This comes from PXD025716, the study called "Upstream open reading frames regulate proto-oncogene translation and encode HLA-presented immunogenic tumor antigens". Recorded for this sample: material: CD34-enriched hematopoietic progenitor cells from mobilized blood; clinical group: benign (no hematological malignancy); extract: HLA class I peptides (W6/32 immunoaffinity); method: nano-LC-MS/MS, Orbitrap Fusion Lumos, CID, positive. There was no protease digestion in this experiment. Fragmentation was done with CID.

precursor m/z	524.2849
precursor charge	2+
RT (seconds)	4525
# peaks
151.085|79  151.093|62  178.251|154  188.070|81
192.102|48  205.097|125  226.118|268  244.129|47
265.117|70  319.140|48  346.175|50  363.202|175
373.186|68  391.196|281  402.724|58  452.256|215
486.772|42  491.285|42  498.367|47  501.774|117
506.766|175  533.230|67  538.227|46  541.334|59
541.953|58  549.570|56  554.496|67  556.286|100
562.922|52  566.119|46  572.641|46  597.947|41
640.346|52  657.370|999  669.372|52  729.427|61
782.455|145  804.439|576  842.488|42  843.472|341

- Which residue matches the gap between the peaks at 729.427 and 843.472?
  Taking the difference yields 114.045, in agreement with asparagine (N), residue mass 114.043.

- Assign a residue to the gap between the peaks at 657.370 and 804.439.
  The peaks are 147.069 apart, matching phenylalanine (F) with residue mass 147.068.

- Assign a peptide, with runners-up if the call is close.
  * GSVFPKLNW	0.99

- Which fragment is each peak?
  y1 205.10, b3-H2O 226.12, b3 244.13, y2 319.14, a4 363.20, b4-H2O 373.19, b4 391.20, y6^2 402.72, y7^2 452.26, y8-H2O^2 486.77, y5-NH3 640.35, y5 657.37, b7 729.43, y6 804.44, b8 843.47

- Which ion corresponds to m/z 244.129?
  Ion b3 is the peak at m/z 244.129: the first 3 residues (GSV), charge 1+.